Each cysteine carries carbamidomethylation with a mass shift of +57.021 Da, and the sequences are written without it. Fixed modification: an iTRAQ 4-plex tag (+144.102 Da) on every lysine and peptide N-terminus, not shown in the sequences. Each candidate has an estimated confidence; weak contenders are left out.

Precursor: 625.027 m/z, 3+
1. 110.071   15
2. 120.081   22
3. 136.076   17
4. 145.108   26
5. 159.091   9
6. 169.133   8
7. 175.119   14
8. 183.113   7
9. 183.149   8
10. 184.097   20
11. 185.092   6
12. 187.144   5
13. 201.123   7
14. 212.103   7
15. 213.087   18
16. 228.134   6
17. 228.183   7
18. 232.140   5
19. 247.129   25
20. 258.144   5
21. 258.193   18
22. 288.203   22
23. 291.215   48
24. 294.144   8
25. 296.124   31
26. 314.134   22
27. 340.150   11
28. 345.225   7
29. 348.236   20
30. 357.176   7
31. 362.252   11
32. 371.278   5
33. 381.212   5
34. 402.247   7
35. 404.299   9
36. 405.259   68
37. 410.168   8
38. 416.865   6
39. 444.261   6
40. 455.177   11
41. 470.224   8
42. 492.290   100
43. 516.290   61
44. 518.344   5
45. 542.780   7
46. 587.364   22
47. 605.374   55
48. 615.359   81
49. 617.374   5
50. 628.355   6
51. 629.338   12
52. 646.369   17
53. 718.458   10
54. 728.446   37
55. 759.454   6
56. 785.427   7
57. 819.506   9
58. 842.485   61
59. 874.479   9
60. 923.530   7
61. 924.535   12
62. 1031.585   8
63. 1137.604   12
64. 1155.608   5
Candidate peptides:
1) SLGNVINPDTIISGGK 99%
Theoretical neutral mass: 1872.0560 Da | Share of listed intensity explained: 67% | Backbone bonds with an ion: 14 of 15 | Protein match: Isoleucine--tRNA ligase, mitochondrial (Iars2, Q8BIJ6) | Location: 668-683 | Observed mass: 1872.059 Da
Interpreted peaks:
492.290  y4
615.359  b5
405.259  y3
516.290  b4
842.485  b7
605.374  y5
291.215  y1
728.446  b6
296.124  int PDT-H2O
145.108  cleaved tag
587.364  y5-H2O
314.134  int PDT
348.236  y2
213.087  int PD
1137.604  b10-H2O
718.458  y6
819.506  y7
1031.585  y9
201.123  int IS
212.103  int NP
183.113  int IS-H2O
345.225  b2
402.247  b3
185.092  int PD-CO
228.134  int IN
258.144  int ISG
232.140  b1
1155.608  b10

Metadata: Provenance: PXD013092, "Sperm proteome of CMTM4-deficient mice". Source organism: Mus musculus. Experimental condition: material: sperm; itraq mix: Cmtm4 knockout and wild type. Digestion: trypsin. The peptides were measured on Q Exactive.